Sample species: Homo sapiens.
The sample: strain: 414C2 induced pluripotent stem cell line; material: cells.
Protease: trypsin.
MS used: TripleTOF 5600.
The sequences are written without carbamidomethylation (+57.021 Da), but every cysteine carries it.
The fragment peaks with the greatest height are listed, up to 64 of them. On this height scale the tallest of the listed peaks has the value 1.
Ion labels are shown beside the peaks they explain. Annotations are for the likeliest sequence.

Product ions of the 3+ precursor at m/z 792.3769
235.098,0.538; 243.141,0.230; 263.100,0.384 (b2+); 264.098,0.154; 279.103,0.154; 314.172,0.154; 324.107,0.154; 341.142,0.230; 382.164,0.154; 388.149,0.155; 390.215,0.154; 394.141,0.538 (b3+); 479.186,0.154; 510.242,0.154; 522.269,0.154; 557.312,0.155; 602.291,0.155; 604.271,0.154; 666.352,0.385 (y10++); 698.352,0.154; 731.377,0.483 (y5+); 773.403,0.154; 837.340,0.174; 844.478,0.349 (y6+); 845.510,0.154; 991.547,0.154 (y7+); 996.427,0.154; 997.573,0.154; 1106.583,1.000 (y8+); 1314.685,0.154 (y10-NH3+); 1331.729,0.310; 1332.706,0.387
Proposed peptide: DFMLSFSTDPQDFIQEWLR
Reliability: highly likely, 90%
Modified residues: none
Monoisotopic mass: 2374.0940 Da
Precursor mass error: +6.3 ppm
Protein's organism: Homo sapiens